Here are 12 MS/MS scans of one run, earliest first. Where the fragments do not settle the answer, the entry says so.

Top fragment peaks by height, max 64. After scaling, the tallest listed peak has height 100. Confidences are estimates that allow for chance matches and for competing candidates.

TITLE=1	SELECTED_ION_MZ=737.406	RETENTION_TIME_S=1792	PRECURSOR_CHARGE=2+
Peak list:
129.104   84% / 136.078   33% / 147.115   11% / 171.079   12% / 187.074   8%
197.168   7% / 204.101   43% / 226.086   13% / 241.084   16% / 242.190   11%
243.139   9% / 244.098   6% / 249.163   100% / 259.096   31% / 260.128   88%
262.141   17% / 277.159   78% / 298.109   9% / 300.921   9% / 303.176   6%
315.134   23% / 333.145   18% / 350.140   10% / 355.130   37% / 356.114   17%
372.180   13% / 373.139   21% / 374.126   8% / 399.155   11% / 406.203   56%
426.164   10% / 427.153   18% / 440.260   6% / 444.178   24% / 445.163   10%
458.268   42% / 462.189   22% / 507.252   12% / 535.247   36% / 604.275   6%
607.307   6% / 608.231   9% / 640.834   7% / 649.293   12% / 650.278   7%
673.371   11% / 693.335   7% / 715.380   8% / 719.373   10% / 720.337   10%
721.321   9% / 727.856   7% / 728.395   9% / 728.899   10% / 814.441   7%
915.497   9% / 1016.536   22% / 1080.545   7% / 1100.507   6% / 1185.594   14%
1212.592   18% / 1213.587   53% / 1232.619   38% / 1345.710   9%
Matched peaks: 147.12 y1+ | 262.14 y2+ | 814.44 y7+ | 915.50 y8+ | 1232.62 y11+ | 1345.71 y12+ | 242.19 b2+ | 458.27 b4+ | 1016.54 b9+ | 129.10 y1-H2O+ | 440.26 b4-H2O+ | 728.40 parent-H2O++ | 728.90 parent-H2O++ isotope
Shortlist:
* KISETTVQEPVDK (90%)
Molecular formula: C63H108N16O24 | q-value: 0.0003 | Organism: Brochothrix thermosphacta

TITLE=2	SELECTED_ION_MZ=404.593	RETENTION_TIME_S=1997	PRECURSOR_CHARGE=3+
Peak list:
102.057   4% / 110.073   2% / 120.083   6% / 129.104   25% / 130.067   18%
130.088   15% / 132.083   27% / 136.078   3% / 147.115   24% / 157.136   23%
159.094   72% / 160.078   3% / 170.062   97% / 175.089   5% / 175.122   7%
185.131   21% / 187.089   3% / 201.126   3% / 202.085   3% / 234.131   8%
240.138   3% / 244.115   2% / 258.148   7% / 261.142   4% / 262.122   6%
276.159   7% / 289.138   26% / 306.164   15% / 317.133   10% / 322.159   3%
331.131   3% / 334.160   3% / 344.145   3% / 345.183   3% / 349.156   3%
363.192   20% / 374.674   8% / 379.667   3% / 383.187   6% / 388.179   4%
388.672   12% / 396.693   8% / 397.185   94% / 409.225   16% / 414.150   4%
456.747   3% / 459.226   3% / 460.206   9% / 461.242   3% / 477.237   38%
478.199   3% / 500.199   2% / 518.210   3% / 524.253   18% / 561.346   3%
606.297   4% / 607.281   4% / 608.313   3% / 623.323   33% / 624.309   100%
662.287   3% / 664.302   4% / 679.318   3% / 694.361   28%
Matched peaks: 175.12 y1+ | 561.35 y5+ | 185.13 b2+ | 157.14 a2+
Shortlist:
* LAKPLQTTIAR (90%)
Molecular formula: C54H98N16O15 | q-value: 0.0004 | Organism: Brochothrix thermosphacta

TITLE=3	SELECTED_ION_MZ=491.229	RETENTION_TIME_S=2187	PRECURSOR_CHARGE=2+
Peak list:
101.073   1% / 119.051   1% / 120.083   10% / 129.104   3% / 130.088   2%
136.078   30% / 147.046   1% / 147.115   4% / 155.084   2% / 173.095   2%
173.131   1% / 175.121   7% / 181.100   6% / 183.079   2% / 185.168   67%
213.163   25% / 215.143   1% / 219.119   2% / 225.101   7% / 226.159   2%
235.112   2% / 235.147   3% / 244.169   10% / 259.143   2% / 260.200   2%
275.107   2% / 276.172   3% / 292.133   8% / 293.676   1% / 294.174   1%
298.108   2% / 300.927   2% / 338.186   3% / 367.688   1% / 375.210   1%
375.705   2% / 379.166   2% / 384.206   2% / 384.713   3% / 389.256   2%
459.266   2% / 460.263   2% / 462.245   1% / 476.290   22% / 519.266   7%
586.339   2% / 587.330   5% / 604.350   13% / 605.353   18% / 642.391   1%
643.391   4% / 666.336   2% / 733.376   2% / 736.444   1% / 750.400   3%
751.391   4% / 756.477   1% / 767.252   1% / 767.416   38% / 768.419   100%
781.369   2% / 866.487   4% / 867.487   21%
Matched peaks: 147.12 y1+ | 244.17 y2+ | 375.21 y3+ | 462.25 y4+ | 519.27 y5+ | 666.34 y6+ | 781.37 y7+ | 129.10 y1-H2O+ | 130.09 y1-NH3+ | 226.16 y2-H2O+ | 183.08 b2-H2O+ | 298.11 b3-H2O+ | 173.10 a2+ | 120.08 imm. F
Shortlist:
* EADFGSMPK (90%)
Molecular formula: C42H64N10O15S | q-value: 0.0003

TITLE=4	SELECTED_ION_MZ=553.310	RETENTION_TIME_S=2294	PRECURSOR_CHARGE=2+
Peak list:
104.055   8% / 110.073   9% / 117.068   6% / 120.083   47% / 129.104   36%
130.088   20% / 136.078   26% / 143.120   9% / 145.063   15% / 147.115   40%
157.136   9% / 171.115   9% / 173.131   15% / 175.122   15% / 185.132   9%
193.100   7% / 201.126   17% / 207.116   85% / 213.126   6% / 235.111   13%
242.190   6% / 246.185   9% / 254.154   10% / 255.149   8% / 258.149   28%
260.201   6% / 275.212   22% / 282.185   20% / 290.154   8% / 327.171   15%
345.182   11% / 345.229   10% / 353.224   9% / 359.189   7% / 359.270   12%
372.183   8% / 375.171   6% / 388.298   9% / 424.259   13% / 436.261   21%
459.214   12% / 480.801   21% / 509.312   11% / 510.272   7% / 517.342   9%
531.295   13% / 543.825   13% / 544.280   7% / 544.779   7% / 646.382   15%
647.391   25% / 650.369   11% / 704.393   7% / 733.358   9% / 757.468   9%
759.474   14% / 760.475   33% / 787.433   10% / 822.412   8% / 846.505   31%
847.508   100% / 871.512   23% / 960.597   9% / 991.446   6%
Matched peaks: 147.12 y1+ | 246.19 y2+ | 359.27 y3+ | 757.47 y7+ | 871.51 y8+ | 436.26 y8++ | 235.11 b2+ | 129.10 y1-H2O+ | 130.09 y1-NH3+ | 207.12 a2+ | 120.08 imm. F
Shortlist:
* SFNNNAVLVK (99%)
Molecular formula: C49H80N14O15 | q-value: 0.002

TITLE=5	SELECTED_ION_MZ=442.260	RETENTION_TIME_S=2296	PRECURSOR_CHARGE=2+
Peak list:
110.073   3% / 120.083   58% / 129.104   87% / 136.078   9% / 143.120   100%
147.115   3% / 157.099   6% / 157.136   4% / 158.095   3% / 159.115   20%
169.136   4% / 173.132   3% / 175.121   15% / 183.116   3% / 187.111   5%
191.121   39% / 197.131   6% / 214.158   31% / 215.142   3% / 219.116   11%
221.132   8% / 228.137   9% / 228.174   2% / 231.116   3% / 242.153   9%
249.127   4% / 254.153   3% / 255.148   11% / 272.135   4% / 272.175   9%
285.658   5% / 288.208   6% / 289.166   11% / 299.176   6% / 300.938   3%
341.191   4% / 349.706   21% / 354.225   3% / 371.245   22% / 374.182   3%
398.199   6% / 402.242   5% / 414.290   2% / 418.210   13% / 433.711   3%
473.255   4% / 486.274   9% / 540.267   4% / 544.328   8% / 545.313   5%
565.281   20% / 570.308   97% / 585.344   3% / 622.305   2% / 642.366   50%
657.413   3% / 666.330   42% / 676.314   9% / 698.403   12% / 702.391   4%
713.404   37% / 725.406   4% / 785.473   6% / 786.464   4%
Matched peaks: 147.12 y1+ | 486.27 y4+ | 585.34 y5+ | 713.40 y6+ | 299.18 b2+ | 129.10 y1-H2O+ | 143.12 a1+
Shortlist:
* K[+42.0106]QVNQPK (70%)
* [+42.0106]-KQVNQPK (20%)

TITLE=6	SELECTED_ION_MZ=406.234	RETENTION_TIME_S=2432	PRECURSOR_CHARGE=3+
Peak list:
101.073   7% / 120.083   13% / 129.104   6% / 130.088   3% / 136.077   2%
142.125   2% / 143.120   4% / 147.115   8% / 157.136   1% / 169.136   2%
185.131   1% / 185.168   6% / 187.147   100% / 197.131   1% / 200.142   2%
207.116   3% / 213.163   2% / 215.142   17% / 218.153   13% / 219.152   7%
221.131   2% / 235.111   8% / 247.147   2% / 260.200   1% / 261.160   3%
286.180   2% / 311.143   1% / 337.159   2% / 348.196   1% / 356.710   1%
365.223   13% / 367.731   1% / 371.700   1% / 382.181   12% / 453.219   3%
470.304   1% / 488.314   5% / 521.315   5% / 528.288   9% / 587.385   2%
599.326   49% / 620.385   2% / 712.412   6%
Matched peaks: 147.12 y1+ | 371.70 y8++ | 130.09 y1-NH3+ | 221.13 a2+ | 120.08 imm. F
Shortlist:
* TFLLHGVTGSGK (60%)
* anything else (40%)

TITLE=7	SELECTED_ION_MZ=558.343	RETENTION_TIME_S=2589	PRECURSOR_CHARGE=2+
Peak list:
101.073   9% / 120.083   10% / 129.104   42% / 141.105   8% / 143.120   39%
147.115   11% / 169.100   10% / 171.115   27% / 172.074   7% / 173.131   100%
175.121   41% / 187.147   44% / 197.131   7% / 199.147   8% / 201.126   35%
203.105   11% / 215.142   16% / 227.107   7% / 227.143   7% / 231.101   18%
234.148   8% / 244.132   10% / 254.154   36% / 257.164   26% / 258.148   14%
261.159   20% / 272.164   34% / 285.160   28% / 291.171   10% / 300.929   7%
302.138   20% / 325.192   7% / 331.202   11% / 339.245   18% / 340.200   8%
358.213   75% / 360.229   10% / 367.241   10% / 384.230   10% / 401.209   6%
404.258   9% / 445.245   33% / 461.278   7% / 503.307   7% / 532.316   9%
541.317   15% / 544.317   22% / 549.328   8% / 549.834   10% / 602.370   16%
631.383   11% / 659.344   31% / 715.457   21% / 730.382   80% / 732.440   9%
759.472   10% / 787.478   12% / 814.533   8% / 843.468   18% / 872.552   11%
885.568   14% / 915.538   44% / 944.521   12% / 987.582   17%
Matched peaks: 147.12 y1+ | 234.15 y2+ | 291.17 y3+ | 404.26 y4+ | 759.47 y7+ | 872.55 y8+ | 987.58 y9+ | 244.13 b2+ | 129.10 y1-H2O+ | 227.11 b2-NH3+ | 549.33 parent-H2O++ | 549.83 parent-NH3++
Shortlist:
* KDIEILLGSK (90%)
Molecular formula: C50H90N12O16 | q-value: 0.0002 | Organism: Brochothrix thermosphacta

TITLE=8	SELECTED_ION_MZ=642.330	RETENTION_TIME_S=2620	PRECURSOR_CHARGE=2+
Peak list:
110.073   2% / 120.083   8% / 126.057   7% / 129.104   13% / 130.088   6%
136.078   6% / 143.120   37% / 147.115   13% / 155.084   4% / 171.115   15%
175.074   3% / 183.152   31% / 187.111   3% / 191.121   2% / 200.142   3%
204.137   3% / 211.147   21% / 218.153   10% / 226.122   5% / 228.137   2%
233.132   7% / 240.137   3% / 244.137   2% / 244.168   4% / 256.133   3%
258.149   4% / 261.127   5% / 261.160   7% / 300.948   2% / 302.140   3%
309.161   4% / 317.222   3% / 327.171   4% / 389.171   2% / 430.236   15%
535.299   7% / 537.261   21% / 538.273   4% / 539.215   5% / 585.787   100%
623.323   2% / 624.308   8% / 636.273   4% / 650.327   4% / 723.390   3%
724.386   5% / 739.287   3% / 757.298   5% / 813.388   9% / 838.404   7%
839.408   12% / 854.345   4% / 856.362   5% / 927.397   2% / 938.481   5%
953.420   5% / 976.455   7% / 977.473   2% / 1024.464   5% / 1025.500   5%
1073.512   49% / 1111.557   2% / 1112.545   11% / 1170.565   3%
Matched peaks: 147.12 y1+ | 218.15 y2+ | 317.22 y3+ | 535.30 y5+ | 650.33 y6+ | 813.39 y7+ | 976.46 y8+ | 1073.51 y9+ | 537.26 y9++ | 1170.57 y10+ | 585.79 y10++ | 211.15 b2+ | 129.10 y1-H2O+ | 130.09 y1-NH3+ | 200.14 y2-H2O+ | 183.15 a2+ | 143.12 internal VA-CO | 171.12 internal VA | 233.13 internal PY-CO | 261.13 internal PY | 636.27 internal PPYYD | 757.30 internal PYYDSM | 136.08 imm. Y
Shortlist:
* IPPYYDSMVAK (99%)
Molecular formula: C60H90N12O17S | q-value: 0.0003 | Organism: Brochothrix thermosphacta

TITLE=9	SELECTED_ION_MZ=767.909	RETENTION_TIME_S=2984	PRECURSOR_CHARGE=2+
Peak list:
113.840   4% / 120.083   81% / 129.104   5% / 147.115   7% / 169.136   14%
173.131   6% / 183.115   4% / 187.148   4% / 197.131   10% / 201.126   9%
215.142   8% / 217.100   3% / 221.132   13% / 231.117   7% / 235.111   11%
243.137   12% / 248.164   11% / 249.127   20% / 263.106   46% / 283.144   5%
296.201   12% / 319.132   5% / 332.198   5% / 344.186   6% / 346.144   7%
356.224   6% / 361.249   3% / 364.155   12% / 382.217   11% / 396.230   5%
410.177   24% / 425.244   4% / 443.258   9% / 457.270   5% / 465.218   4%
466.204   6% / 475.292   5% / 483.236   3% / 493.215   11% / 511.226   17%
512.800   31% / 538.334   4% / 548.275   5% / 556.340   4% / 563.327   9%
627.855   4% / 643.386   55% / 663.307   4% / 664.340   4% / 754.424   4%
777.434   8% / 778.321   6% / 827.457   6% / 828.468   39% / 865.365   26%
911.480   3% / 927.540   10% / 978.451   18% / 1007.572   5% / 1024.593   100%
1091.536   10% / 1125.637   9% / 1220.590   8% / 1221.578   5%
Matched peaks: 147.12 y1+ | 248.16 y2+ | 361.25 y3+ | 475.29 y4+ | 643.39 y6+ | 828.47 y8+ | 927.54 y9+ | 1024.59 y10+ | 512.80 y10++ | 1125.64 y11+ | 563.33 y11++ | 263.11 b2+ | 410.18 b3+ | 511.23 b4+ | 129.10 y1-H2O+ | 754.42 y7-NH3+ | 1007.57 y10-NH3+ | 627.86 y12-H2O++ | 493.22 b4-H2O+ | 235.11 a2+ | 169.14 internal PV-CO | 187.15 internal IT-CO | 197.13 internal PV | 215.14 internal IT | 221.13 internal FT-CO | 231.12 internal FT-H2O | 249.13 internal FT | 283.14 internal GQP | 346.14 internal DFT-H2O | 364.16 internal DFT | 382.22 internal PVGQ | 396.23 internal PANI | 120.08 imm. F
Shortlist:
* FDFTPVGQPANITK (99%)
Molecular formula: C71H107N17O21 | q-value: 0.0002 | Organism: Brochothrix thermosphacta
Likely also present: VTIELLSDDTDNAK, charge 2, m/z 767.40; its peaks: 201.13 b2+ | 332.20 y3+ | 443.26 b4+ | 548.28 y5+ | 556.34 b5+ | 663.31 y6+ | 865.37 y8+ | 978.45 y9+ | 1091.54 y10+

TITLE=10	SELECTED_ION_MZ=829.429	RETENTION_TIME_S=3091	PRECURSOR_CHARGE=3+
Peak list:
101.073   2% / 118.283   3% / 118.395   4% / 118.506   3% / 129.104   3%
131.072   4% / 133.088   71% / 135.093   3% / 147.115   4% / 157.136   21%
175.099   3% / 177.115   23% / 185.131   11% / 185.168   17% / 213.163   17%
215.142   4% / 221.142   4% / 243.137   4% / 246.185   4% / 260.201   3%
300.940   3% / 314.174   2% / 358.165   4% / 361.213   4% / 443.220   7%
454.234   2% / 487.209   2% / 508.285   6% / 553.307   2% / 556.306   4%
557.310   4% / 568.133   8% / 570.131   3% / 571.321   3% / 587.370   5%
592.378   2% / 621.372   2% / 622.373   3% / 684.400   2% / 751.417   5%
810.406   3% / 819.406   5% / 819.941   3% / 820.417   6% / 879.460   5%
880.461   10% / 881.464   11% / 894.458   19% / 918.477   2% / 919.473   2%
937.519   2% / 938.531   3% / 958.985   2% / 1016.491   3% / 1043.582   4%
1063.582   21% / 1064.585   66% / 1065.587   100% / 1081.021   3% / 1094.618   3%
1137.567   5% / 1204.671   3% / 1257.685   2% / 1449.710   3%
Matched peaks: 147.12 y1+ | 260.20 y2+ | 587.37 y5+ | 1449.71 y12+ | 810.41 y14++ | 894.46 y16++ | 958.99 y17++ | 1016.49 y18++ | 1081.02 y19++ | 1137.57 y20++ | 213.16 b2+ | 129.10 y1-H2O+ | 185.17 a2+
Shortlist:
* IVIEDEPAGIDC[+57.0215]ELC[+57.0215]GKPMVIK (90%)
Molecular formula: C107H180N26O35S3 | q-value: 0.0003 | Organism: Brochothrix thermosphacta

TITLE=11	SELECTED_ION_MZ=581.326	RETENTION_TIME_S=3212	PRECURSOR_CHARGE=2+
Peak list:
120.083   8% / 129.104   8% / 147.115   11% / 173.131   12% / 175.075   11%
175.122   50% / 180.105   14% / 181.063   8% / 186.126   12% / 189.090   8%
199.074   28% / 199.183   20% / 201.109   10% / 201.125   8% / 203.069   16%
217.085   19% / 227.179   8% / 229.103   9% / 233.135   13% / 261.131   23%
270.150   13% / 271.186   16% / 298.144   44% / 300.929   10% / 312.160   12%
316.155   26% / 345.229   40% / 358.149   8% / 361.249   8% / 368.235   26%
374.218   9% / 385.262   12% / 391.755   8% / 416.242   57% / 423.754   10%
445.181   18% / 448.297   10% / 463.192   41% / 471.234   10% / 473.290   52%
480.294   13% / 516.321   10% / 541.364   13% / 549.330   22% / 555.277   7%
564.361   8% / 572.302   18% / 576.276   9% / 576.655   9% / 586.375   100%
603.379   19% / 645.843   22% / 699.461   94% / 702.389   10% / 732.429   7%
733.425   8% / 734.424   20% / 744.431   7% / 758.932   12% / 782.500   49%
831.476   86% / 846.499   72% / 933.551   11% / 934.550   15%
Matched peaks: 175.12 y1+ | 345.23 y3+ | 473.29 y4+ | 586.38 y5+ | 699.46 y6+ | 846.50 y7+ | 423.75 y7++ | 480.29 y8++ | 203.07 b2+ | 316.16 b3+ | 463.19 b4+ | 576.28 b5+ | 782.50 y7-CH4SO+ | 391.76 y7-CH4SO++ | 448.30 y8-CH4SO++ | 298.14 b3-H2O+ | 445.18 b4-H2O+ | 175.08 a2+ | 549.33 parent-CH4SO++ | 173.13 internal SI-CO | 199.18 internal IL-CO | 201.13 internal SI | 227.18 internal IL | 233.14 internal IM[+15.9949]-CO | 261.13 internal IM[+15.9949] | 374.22 internal IM[+15.9949]I
Shortlist:
* DSIM[+15.9949]ILQGLR (99%)
Molecular formula: C49H88N14O16S | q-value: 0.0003
Likely also present: ESIPMLETLK, charge 2, m/z 580.82; its peaks: 147.12 y1+ | 217.09 b2+ | 361.25 y3+ | 603.38 y5+ | 734.42 y6+ | 831.48 y7+

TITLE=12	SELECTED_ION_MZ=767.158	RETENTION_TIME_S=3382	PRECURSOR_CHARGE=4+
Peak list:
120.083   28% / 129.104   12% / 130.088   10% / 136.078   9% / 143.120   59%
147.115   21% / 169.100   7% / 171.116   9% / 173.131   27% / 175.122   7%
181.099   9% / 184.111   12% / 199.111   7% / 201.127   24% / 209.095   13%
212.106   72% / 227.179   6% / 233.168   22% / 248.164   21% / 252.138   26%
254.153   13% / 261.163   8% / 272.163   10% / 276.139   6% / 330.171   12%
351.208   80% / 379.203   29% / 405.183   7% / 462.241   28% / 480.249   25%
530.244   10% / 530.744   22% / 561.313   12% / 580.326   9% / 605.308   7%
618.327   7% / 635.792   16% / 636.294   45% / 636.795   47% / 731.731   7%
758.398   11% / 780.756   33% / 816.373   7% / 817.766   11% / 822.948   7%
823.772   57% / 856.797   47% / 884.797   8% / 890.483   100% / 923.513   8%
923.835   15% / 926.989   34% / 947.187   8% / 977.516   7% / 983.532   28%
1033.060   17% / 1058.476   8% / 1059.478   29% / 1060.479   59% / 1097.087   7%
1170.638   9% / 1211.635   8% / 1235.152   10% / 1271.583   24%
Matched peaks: 147.12 y1+ | 248.16 y2+ | 580.33 y10++ | 926.99 y16++ | 618.33 y16+++ | 983.53 y17++ | 1033.06 y18++ | 1097.09 y19++ | 731.73 y19+++ | 1170.64 y20++ | 780.76 y20+++ | 1235.15 y21++ | 823.77 y21+++ | 856.80 y22+++ | 890.48 y23+++ | 947.19 y25+++ | 129.10 y1-H2O+ | 130.09 y1-NH3+ | 272.16 y5-H2O++ | 209.10 b2-H2O+ | 379.20 b4-H2O+ | 480.25 b5-H2O+ | 199.11 a2+ | 330.17 internal TVE | 405.18 internal EFQ | 120.08 imm. F
Shortlist:
* EPAVTVEFQVLHAQEVEAELREEAITK (90%)
Molecular formula: C135H217N35O46 | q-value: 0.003 | Organism: Brochothrix thermosphacta

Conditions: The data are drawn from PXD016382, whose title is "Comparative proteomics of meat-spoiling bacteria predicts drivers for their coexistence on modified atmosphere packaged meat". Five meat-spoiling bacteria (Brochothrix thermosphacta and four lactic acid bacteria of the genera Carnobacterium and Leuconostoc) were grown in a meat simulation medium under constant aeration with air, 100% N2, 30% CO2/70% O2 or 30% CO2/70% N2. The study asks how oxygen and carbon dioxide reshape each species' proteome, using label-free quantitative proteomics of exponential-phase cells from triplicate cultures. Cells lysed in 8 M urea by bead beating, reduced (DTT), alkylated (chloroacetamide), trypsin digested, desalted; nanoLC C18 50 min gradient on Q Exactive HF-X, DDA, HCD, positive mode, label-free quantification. Proteolysis: trypsin. Setup: Q Exactive HF-X, HCD.